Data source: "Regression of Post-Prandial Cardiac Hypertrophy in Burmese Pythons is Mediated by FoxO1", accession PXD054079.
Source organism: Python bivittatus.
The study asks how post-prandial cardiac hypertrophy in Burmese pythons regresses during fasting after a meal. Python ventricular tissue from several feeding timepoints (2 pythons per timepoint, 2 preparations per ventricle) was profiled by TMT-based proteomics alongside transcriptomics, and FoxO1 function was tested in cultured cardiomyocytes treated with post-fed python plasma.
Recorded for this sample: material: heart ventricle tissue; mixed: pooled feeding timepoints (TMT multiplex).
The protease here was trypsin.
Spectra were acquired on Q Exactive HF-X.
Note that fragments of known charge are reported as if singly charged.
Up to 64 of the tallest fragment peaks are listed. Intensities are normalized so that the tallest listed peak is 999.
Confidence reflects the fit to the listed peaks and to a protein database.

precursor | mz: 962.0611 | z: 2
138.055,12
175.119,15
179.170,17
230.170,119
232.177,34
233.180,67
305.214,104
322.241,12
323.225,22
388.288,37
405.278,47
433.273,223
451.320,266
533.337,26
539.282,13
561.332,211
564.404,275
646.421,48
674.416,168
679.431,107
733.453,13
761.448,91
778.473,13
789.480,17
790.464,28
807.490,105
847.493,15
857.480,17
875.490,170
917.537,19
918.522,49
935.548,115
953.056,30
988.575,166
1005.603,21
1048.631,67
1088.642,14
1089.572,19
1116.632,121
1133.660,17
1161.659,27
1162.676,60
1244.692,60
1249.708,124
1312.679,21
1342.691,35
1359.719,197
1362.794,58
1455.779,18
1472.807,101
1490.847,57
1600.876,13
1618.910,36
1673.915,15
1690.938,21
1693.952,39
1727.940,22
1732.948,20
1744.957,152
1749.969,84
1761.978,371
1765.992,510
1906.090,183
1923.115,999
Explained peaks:
  305.21 tag ion
  405.28 a1
  433.27 b1
  451.32 y1
  533.34 a2
  561.33 b2
  564.40 y2
  646.42 a3
  674.42 b3
  679.43 y3
  733.45 a4
  761.45 b4
  789.48 y4-H2O
  790.46 y4-NH3
  807.49 y4
  847.49 a5
  857.48 b5-H2O
  875.49 b5
  917.54 y5-H2O
  918.52 y5-NH3
  935.55 y5
  953.06 precursor-H2O++
  988.58 b6
  1048.63 y6
  1088.64 a7
  1116.63 b7
  1162.68 y7
  1244.69 b8
  1249.71 y8
  1342.69 b9-NH3
  1359.72 b9
  1362.79 y9
  1455.78 b10-NH3
  1472.81 b10
  1490.85 y10
  1923.12 precursor
Peptide call: (tmtpro)-QQLSNLQQDLK(tmtpro)
Conf.: 99%
Other contenders: none close
Modifications: a TMTpro tag on the N-terminus and a TMTpro tag on K11
Molecular formula: C71[13C]14H145N19[15N]4O26
Mass error: -0.3 ppm
Cleavages seen: 10 of 10
Protein: Autophagy-related protein 11-like (LOC103051993, A0A9F2R766)
Position in protein: 168-178
Species: Python bivittatus
Measured neutral mass: 1922.108 Da
Stretches of unproven order: none